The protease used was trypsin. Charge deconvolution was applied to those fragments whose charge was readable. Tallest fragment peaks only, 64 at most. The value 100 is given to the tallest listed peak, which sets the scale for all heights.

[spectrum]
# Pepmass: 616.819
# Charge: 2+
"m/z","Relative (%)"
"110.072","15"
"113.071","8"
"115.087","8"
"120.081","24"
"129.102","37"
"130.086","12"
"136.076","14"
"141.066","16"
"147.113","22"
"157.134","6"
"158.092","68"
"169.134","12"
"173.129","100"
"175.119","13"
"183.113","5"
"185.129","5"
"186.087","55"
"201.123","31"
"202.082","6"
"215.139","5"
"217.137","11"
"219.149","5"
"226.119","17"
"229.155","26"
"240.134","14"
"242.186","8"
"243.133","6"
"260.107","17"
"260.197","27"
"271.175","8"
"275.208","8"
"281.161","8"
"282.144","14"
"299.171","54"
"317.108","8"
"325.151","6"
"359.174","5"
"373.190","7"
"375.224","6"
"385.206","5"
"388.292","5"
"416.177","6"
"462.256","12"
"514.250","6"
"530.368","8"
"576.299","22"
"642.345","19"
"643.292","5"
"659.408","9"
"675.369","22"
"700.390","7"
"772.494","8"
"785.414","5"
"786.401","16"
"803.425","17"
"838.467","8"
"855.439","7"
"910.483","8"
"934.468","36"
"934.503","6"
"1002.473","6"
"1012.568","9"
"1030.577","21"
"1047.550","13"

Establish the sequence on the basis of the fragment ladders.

The precursor sits at m/z 616.819 with charge 2+, so the neutral mass is 1231.623 Da.

y ions read from the C-terminal end; the starting point is water plus a proton (19.018):
y1 147.113: +128.095 = K
y2 260.197: +113.084 = L/I
y3 375.224: +115.027 = D
y4 462.256: +87.032 = S
y5 576.299: +114.043 = N
y6 675.369: +99.070 = V
y7 803.425: +128.056 = Q
y8 934.468: +131.043 = M
y9 1047.550: +113.082 = L/I
Between the last y ion and the whole peptide (MH+): 185.08 = a gap that fits A + N, or G + Q (order open)

b ions read from the N-terminal end; the starting point is a proton (1.007):
b2 186.087: +185.080 = a gap that fits A + N, or G + Q (order open)
b3 299.171: +113.084 = L/I

The steps fix <185.080>LMQVNSDLK, where a mass stands for residues that they leave open. I and L are not distinguished.

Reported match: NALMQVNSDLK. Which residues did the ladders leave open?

185.080: NA, 185.080 by calculation
The whole peptide comes to 1231.623 Da, against 1231.623 measured.

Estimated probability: 0.99
Peak annotations: 158.092 a2; 186.087 b2; 299.171 b3; 129.102 y1-H2O; 934.468 y8; 260.197 y2; 576.299 y5; 147.113 y1; 675.369 y6; 803.425 y7; 260.107 internal MQ; 786.401 y7-NH3; 282.144 b3-NH3; 1047.550 y9; 130.086 y1-NH3; 462.256 y4; 281.161 b3-H2O; 271.175 a3; 317.108 internal NSD; 242.186 y2-H2O; 373.190 internal LMQ; 157.134 internal AL-CO; 375.224 y3; 202.082 internal NS; 416.177 internal VNSD; 785.414 y7-H2O; 359.174 internal MQV; 185.129 internal AL